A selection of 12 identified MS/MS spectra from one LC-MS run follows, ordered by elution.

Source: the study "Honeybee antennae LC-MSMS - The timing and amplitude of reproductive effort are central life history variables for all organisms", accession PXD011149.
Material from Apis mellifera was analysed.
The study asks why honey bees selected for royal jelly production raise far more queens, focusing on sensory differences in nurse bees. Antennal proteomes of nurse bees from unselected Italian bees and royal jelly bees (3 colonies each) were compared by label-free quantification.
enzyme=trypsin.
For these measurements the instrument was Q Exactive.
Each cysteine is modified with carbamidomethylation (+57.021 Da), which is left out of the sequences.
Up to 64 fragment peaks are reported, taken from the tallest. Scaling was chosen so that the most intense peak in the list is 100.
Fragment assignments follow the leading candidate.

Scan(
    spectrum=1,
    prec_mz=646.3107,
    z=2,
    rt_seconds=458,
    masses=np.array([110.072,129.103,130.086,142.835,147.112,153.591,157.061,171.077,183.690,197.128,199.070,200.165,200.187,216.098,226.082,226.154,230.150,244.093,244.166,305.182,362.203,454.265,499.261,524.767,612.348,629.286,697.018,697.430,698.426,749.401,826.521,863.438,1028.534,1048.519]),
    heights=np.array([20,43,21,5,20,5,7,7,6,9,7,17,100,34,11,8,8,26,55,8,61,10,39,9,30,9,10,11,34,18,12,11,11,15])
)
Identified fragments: 147.112 is y1, 305.182 is y3, 362.203 is y4, 499.261 is y5, 612.348 is y6, 749.401 is y7, 863.438 is y8, 1048.519 is y10, 524.767 is y10^2, 244.093 is b2, 129.103 is y1-H2O, 130.086 is y1-NH3, 230.150 is y2-H2O, 226.082 is b2-H2O, 216.098 is a2, 110.072 is imm H
Shortlist:
* NEGQNHLHGGTK (confidence 99%)
Chemical formula: C52H82N20O19; Monoisotopic mass: 1290.6065 Da; Mass error: +0.3 ppm; Bond coverage: 8 of 11; Organism: Apis mellifera

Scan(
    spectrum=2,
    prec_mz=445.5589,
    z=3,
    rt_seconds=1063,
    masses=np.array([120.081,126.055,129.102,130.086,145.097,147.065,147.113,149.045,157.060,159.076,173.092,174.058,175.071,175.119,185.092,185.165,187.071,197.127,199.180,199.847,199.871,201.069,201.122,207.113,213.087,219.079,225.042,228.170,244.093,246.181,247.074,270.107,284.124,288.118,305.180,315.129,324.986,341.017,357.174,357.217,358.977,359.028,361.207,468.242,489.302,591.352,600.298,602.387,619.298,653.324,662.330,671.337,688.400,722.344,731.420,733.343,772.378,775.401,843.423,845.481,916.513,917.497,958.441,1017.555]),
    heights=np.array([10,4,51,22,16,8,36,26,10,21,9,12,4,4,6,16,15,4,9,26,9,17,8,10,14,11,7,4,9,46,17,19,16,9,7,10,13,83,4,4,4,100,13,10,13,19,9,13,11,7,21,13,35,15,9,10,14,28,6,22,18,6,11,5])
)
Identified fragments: 147.113 is y1, 246.181 is y2, 361.207 is y3, 489.302 is y4, 602.387 is y5, 845.481 is y7, 916.513 is y8, 1017.555 is y9, 247.074 is b2, 129.102 is y1-H2O, 130.086 is y1-NH3, 228.170 is y2-H2O, 357.217 is y6-H2O^2, 219.079 is a2, 270.107 is internal DAT-H2O, 288.118 is internal DAT, 315.129 is internal ANE, 357.174 is internal NEL
Shortlist:
* MDATANELKDVK (confidence 99%)
Chemical formula: C55H95N15O21S; Monoisotopic mass: 1333.6548 Da; Mass error: +0.1 ppm; Bond coverage: 9 of 11; Organism: Apis mellifera

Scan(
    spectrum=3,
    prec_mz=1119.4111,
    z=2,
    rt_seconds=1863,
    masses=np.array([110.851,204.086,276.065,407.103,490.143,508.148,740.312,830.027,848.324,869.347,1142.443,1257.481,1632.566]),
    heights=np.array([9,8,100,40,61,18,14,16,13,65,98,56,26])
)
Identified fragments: 740.312 is y6, 869.347 is y7, 1142.443 is y10, 1257.481 is y11, 276.065 is b2, 407.103 is b3, 508.148 is b4, 490.143 is b4-H2O
Shortlist:
* CDMTVDCVDGTDEAGCNYR (confidence 90%)
Chemical formula: C85H132N26O37S4; Monoisotopic mass: 2236.8130 Da; Mass error: -2.4 ppm; Bond coverage: 7 of 18; Organism: Apis mellifera

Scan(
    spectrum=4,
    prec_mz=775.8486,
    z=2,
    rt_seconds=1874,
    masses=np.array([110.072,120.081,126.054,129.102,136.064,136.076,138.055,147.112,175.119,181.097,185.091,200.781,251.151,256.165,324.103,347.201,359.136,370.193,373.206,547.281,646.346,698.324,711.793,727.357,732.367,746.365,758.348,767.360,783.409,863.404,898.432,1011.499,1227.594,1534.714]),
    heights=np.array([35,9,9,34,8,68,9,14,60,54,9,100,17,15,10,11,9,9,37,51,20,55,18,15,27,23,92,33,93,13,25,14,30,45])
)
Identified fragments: 175.119 is y1, 347.201 is y3, 547.281 is y5, 646.346 is y6, 783.409 is y7, 898.432 is y8, 1227.594 is y11, 324.103 is b2, 110.072 is imm H, 136.076 is imm Y
Shortlist:
* YCSELDHVAEATR (confidence 99%)
Chemical formula: C64H99N19O24S; Monoisotopic mass: 1549.6831 Da; Mass error: -0.3 ppm; Bond coverage: 7 of 12; Organism: Apis mellifera

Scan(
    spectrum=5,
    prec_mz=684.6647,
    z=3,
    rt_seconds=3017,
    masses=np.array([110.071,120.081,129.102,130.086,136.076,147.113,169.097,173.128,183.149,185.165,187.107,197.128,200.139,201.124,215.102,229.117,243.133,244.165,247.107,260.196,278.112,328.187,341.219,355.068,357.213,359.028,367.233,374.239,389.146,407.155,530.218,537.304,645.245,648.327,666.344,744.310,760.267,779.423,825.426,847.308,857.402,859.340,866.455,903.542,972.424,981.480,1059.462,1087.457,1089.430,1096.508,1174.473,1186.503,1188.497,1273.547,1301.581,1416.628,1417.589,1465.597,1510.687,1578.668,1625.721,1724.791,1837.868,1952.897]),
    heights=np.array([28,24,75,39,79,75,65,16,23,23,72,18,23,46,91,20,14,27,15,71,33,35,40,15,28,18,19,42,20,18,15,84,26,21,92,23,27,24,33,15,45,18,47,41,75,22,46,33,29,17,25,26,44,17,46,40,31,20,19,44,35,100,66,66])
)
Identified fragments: 147.113 is y1, 260.196 is y2, 374.239 is y3, 537.304 is y4, 666.344 is y5, 779.423 is y6, 866.455 is y7, 981.480 is y8, 1096.508 is y9, 1510.687 is y12, 1625.721 is y13, 1724.791 is y14, 1837.868 is y15, 1952.897 is y16, 215.102 is b2, 328.187 is b3, 1186.503 is b10, 1273.547 is b11, 129.102 is y1-H2O, 130.086 is y1-NH3, 357.213 is y3-NH3, 648.327 is y5-H2O, 187.107 is a2, 173.128 is internal SL-CO, 201.124 is internal SL, 229.117 is internal DL, 243.133 is internal LE, 278.112 is internal YN, 389.146 is internal EYN-H2O, 407.155 is internal EYN, 530.218 is internal DREE, 136.076 is imm Y
Shortlist:
* VDLVDREEDDSLEYNLK (confidence 99%)
Chemical formula: C87H138N22O35; Monoisotopic mass: 2050.9695 Da; Mass error: +1.4 ppm; Bond coverage: 14 of 16

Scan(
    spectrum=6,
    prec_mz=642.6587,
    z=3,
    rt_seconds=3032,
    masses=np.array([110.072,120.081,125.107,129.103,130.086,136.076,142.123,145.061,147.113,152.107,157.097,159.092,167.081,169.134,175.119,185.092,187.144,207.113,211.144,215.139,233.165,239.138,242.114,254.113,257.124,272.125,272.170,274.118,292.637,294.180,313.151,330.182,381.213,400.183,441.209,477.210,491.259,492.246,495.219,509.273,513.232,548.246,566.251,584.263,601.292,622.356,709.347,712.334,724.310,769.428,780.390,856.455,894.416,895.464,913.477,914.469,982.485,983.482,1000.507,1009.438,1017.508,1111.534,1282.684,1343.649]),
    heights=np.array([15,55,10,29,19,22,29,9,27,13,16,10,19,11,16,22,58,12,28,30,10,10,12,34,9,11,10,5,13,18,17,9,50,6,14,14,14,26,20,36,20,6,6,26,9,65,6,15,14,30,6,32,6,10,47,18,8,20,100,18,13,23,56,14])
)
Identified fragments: 147.113 is y1, 294.180 is y2, 381.213 is y3, 509.273 is y4, 622.356 is y5, 769.428 is y6, 856.455 is y7, 913.477 is y8, 1000.507 is y9, 1343.649 is y13, 215.139 is b2, 129.103 is y1-H2O, 130.086 is y1-NH3, 491.259 is y4-H2O, 492.246 is y4-NH3, 895.464 is y8-H2O, 983.482 is y9-NH3, 1111.534 is y10-NH3, 709.347 is b8-H2O, 780.390 is b9-H2O, 187.144 is a2, 145.061 is internal SG, 157.097 is internal PS-CO, 167.081 is internal PS-H2O, 185.092 is internal PS, 242.114 is internal PSG, 254.113 is internal PSS-H2O, 257.124 is internal GAQ, 272.125 is internal PSS, 313.151 is internal PSGA, 441.209 is internal PSGAQ, 513.232 is internal PSSPSG, 120.081 is imm F
Shortlist:
* LTPSSPSGAQSGSFLQSFK (confidence 99%)
Chemical formula: C85H132N22O29; Monoisotopic mass: 1924.9531 Da; Mass error: +0.6 ppm; Bond coverage: 11 of 18; Organism: Apis mellifera

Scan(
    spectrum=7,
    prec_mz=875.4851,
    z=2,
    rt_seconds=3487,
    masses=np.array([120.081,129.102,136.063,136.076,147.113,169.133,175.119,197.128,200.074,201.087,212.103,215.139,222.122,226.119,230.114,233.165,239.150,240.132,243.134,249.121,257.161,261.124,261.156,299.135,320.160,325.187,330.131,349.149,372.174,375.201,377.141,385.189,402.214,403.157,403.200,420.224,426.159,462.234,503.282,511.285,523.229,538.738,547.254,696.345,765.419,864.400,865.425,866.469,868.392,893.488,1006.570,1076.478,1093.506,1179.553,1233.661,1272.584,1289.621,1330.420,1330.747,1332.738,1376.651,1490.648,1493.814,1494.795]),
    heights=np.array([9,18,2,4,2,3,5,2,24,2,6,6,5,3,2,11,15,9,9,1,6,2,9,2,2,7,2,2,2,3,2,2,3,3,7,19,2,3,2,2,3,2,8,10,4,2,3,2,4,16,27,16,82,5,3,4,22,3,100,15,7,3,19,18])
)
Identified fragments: 175.119 is y1, 765.419 is y6, 893.488 is y7, 1006.570 is y8, 1330.747 is y11, 1493.814 is y12, 257.161 is b2, 420.224 is b3, 239.150 is b2-H2O, 240.132 is b2-NH3, 402.214 is b3-H2O, 403.200 is b3-NH3, 325.187 is internal PNI, 136.076 is imm Y
Shortlist:
* QKYPNIIQYNIISR (confidence 90%)
Chemical formula: C80H128N22O22; Monoisotopic mass: 1748.9574 Da; Mass error: -1.0 ppm; Bond coverage: 6 of 13; Organism: Apis mellifera

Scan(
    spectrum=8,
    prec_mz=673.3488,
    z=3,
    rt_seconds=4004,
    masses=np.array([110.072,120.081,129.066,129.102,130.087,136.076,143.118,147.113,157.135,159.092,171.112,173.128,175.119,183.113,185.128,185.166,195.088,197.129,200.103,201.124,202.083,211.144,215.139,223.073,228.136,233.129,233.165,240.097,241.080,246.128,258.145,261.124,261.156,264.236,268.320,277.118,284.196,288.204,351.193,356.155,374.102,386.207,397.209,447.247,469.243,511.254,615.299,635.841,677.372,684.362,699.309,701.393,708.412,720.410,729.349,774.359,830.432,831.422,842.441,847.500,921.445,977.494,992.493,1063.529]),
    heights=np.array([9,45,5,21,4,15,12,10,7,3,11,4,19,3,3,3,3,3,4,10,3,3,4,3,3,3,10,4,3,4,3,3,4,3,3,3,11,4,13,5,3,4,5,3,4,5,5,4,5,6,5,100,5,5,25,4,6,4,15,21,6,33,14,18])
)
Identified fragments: 175.119 is y1, 288.204 is y2, 701.393 is y6, 830.432 is y7, 977.494 is y8, 211.144 is b2, 469.243 is b5, 729.349 is b7, 842.441 is b8, 684.362 is y6-NH3, 157.135 is internal IA-CO, 185.128 is internal IA, 197.129 is internal TL-H2O, 200.103 is internal AQ, 215.139 is internal TL, 233.129 is internal PY-CO, 261.124 is internal PY, 277.118 is internal FE, 356.155 is internal PSGN, 120.081 is imm F, 136.076 is imm Y
Shortlist:
* LPSGNPYIAQFEPTNTLR (confidence 99%)
Chemical formula: C91H140N24O28; Monoisotopic mass: 2017.0269 Da; Mass error: -1.1 ppm; Bond coverage: 9 of 17; Organism: Apis mellifera

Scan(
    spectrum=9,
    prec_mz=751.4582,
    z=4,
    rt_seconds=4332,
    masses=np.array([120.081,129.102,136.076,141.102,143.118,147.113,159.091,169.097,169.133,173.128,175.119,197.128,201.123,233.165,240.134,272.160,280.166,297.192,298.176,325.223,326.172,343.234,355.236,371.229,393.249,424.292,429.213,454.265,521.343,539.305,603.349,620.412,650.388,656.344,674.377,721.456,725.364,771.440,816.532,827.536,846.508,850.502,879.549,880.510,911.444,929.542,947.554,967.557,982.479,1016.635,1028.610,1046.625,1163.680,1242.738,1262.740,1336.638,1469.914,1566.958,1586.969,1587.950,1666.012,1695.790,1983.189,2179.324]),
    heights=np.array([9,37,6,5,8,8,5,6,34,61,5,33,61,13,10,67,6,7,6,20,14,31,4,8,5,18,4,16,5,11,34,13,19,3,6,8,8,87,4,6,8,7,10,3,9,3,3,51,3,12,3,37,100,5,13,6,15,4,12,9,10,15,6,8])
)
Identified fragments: 147.113 is y1, 343.234 is y3, 603.349 is y5, 771.440 is y7, 967.557 is y9, 1163.680 is y11, 1262.740 is y12, 1586.969 is y15, 1983.189 is y19, 2179.324 is y21, 201.123 is b2, 272.160 is b3, 371.229 is b4, 129.102 is y1-H2O, 325.223 is y3-H2O, 650.388 is b13-H2O^2, 173.128 is a2, 141.102 is internal PA-CO, 169.097 is internal PA, 169.133 is internal VP-CO, 197.128 is internal VP, 280.166 is internal PVT-H2O, 298.176 is internal PVT, 326.172 is internal PVE, 393.249 is internal PVPV, 424.292 is internal VPVK, 429.213 is internal PAPY, 454.265 is internal PVEK, 521.343 is internal PVKVP, 620.412 is internal PVKVPV, 136.076 is imm Y
Shortlist:
* TVAVPVEKPVPVTVPVKVPVPVPAPYPVK (confidence 99%)
Chemical formula: C146H240N32O35; Monoisotopic mass: 3001.7984 Da; Mass error: +1.8 ppm; Bond coverage: 13 of 28; Organism: Apis mellifera
Another precursor seems to contribute: FIPAKPFDPEQAWADHLNR [z=3] - 175.119 is y1, 539.305 is y4, 725.364 is y6, 911.444 is y7, 982.479 is y8, 1336.638 is y11, 1695.790 is y14

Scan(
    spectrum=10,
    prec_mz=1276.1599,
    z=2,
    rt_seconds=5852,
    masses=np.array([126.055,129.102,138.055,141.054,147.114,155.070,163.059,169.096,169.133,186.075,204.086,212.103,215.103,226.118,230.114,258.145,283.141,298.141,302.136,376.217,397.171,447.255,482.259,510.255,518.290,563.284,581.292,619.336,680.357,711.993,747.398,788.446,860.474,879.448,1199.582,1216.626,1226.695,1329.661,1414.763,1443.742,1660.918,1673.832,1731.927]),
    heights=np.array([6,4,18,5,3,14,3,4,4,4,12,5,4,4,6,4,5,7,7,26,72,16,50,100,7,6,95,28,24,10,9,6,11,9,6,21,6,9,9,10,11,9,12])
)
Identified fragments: 147.114 is y1, 376.217 is y3, 447.255 is y4, 518.290 is y5, 619.336 is y6, 747.398 is y7, 860.474 is y8, 1216.626 is y11, 1443.742 is y13, 397.171 is b4, 510.255 is b5, 581.292 is b6, 680.357 is b7, 879.448 is b9, 129.102 is y1-H2O, 258.145 is y2-NH3, 1199.582 is y11-NH3, 563.284 is b6-H2O, 1673.832 is b16-H2O, 482.259 is a5, 212.103 is internal TQ-H2O, 215.103 is internal VD, 230.114 is internal TQ
Shortlist:
* (pyro)-QAVDIAVQATQNLNNQLQTAATQK (confidence 99%)
Chemical formula: C107H179N33O39; Monoisotopic mass: 2550.3038 Da; Mass error: +0.6 ppm; Bond coverage: 14 of 23; Organism: Apis mellifera

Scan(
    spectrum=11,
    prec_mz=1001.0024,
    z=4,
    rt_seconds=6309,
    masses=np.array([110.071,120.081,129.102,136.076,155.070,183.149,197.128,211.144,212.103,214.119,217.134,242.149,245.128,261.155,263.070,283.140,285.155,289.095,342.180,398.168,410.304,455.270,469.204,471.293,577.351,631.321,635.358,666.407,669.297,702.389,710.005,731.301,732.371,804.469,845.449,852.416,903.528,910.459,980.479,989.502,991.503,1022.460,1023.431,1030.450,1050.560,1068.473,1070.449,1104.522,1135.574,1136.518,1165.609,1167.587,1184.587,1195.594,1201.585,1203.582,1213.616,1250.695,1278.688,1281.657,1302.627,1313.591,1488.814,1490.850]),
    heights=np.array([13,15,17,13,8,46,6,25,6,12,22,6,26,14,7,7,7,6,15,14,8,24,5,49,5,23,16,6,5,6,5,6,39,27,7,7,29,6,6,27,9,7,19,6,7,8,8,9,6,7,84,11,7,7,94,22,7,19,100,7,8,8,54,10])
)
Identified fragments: 261.155 is y2, 471.293 is y4, 631.321 is y5, 732.371 is y6, 845.449 is y7, 989.502 is y9, 1104.522 is y10, 1201.585 is y11, 1302.627 is y12, 214.119 is b2, 285.155 is b3, 804.469 is b8, 903.528 is b9, 1050.560 is b10, 1165.609 is b11, 1278.688 is b12, 1488.814 is b14, 129.102 is y1-H2O, 1250.695 is a12, 183.149 is internal IP-CO, 211.144 is internal IP, 212.103 is internal PN, 217.134 is internal PF-CO, 245.128 is internal PF, 263.070 is internal M(ox)D, 283.140 is internal PNA, 289.095 is internal CQ, 342.180 is internal PFP, 398.168 is internal PNAD, 469.204 is internal PNADA, 110.071 is imm H, 120.081 is imm F
Shortlist:
* VNAIVHGIVM(ox)DIPIPFPLPNADACQTPDSGITCPLNK (confidence 90%)
Chemical formula: C176H282N46O54S3; Monoisotopic mass: 3999.9897 Da; Mass error: -2.3 ppm; Bond coverage: 17 of 36; Organism: Apis mellifera

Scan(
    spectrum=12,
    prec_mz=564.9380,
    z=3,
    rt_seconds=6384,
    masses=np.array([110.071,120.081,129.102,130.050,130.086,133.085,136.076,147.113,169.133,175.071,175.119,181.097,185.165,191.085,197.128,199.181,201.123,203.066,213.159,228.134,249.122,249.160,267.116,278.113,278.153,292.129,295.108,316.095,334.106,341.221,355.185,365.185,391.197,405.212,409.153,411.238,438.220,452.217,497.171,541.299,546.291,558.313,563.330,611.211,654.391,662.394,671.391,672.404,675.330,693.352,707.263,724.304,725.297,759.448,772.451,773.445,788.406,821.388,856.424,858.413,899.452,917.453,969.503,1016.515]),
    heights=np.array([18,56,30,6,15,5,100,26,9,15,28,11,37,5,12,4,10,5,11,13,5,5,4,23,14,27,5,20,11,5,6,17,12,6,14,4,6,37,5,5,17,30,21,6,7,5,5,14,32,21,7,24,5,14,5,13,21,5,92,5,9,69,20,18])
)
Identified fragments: 147.113 is y1, 278.153 is y2, 365.185 is y3, 452.217 is y4, 693.352 is y6, 856.424 is y7, 969.503 is y8, 203.066 is b2, 334.106 is b3, 497.171 is b4, 611.211 is b5, 724.304 is b6, 129.102 is y1-H2O, 130.086 is y1-NH3, 316.095 is b3-H2O, 707.263 is b6-NH3, 175.071 is a2, 391.197 is internal YNI, 405.212 is internal LYQ, 409.153 is internal MYN, 136.076 is imm Y
Shortlist:
* DSMYNILYQLSSMK (confidence 99%)
Chemical formula: C74H117N17O24S2; Monoisotopic mass: 1691.7899 Da; Mass error: +1.4 ppm; Bond coverage: 11 of 13; Organism: Apis mellifera